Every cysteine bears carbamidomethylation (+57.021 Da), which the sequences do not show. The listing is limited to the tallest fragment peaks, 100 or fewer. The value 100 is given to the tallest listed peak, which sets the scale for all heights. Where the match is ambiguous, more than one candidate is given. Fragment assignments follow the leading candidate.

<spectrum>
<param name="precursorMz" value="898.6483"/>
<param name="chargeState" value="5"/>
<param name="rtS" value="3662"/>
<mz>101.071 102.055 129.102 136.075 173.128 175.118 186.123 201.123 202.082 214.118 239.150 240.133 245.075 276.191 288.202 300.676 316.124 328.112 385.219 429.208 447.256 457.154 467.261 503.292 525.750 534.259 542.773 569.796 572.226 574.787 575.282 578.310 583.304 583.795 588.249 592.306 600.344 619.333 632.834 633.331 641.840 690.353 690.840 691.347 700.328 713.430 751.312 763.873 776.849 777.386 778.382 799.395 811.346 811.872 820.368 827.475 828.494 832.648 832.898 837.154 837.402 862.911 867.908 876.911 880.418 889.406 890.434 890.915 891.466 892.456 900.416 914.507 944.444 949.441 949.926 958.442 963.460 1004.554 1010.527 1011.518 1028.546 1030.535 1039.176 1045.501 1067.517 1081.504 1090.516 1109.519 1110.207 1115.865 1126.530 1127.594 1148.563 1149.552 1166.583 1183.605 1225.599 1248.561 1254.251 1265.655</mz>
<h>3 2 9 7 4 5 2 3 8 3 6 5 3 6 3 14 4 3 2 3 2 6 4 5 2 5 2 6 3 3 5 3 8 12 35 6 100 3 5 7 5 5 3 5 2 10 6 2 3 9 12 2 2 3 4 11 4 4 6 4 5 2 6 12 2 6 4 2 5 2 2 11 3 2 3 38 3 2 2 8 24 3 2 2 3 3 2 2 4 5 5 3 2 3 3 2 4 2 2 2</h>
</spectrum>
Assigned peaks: 175.118 [y_1 +R], 288.202 [y_2 +L], 503.292 [y_4 +TN], 600.344 [y_5 +P], 300.676 [y_5(2+)], 713.430 [y_6 +I], 827.475 [y_7 +N], 914.507 [y_8 +S], 1028.546 [y_9 +N], 385.219 [b_3 +QKQ], 542.773 [b_9(2+)], 1183.605 [b_10 +V], 592.306 [b_10(2+)], 641.840 [b_11(2+) +V], 763.873 [b_13(2+) +N[+0.9840]E], 1010.527 [y_9-18], 1011.518 [y_9-17], 239.150 [b_2-18], 240.133 [b_2-17], 467.261 [b_4-17], 1067.517 [b_9-17], 534.259 [b_9-17(2+)], 1166.583 [b_10-17], 583.304 [b_10-18(2+)], 583.795 [b_10-17(2+)], 1265.655 [b_11-17], 632.834 [b_11-18(2+)], 633.331 [b_11-17(2+)], 690.353 [b_12-18(2+)], 690.840 [b_12-17(2+)], 1109.519 [b_19-17(2+)], 101.071 [a_1], 173.128 [int(TV-28)], 186.123 [int(NV-28)], 201.123 [int(TV)], 202.082 [int(NS)], 214.118 [int(NV)], 245.075 [int(N[+0.9840]E)], 316.124 [int(NSN)], 429.208 [int(NSNI)], 102.055 [imm. E], 136.075 [imm. Y]
Top hit: QKQVKDNENVVN[+0.9840]EYSSELEKHQLYIDETVNSNIPTNLR [moderate]; alternatively QKQVKDNENVVNEYSSELEKHQ[+0.9840]LYIDETVNSNIPTNLR [very weak]
Protein match: Fibrinogen beta chain (FGB, P02675); Organism: Homo sapiens; Neutral mass: 4488.205 Da

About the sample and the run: Sample from Homo sapiens. The sample: material: ejaculated spermatozoa. The sample was digested using trypsin. For these spectra the fragmentation method was HCD.